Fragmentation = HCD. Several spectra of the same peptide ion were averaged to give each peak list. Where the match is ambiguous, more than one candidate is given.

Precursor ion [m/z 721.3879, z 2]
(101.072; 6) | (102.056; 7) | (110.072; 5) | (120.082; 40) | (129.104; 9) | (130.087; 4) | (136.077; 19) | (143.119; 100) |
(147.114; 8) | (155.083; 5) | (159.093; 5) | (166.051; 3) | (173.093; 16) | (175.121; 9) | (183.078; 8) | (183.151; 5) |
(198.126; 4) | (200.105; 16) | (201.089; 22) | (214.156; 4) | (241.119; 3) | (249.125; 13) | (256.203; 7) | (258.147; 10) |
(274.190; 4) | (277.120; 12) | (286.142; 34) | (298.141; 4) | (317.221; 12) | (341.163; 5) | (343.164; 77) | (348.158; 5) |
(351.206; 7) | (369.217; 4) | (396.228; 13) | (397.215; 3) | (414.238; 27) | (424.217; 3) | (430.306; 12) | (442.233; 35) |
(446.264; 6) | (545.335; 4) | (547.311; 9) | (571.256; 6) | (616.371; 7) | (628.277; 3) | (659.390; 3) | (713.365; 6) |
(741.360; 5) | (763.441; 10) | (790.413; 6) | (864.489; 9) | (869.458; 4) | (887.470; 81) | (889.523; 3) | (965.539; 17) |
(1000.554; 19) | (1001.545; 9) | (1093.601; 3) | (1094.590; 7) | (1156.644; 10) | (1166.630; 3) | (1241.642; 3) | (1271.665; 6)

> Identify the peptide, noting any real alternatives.
1. [Carbamidomethyl]-LDGVIPGWTEGLK (confidence 98%)

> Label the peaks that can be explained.
147.114 -> y1, 317.221 -> y3, 446.264 -> y4, 547.311 -> y5, 790.413 -> y7, 887.470 -> y8, 1000.554 -> y9, 1156.644 -> y11, 1271.665 -> y12, 286.142 -> b2, 343.164 -> b3, 442.233 -> b4, 129.104 -> y1-H2O, 130.087 -> y1-NH3, 869.458 -> y8-H2O, 143.119 -> a1, 258.147 -> a2, 414.238 -> a4, 155.083 -> int PG, 341.163 -> int PGW, 571.256 -> int PGWTE, 628.277 -> int PGWTEG, 102.056 -> immonium E, 159.093 -> immonium W, 1001.545 -> y9 isotope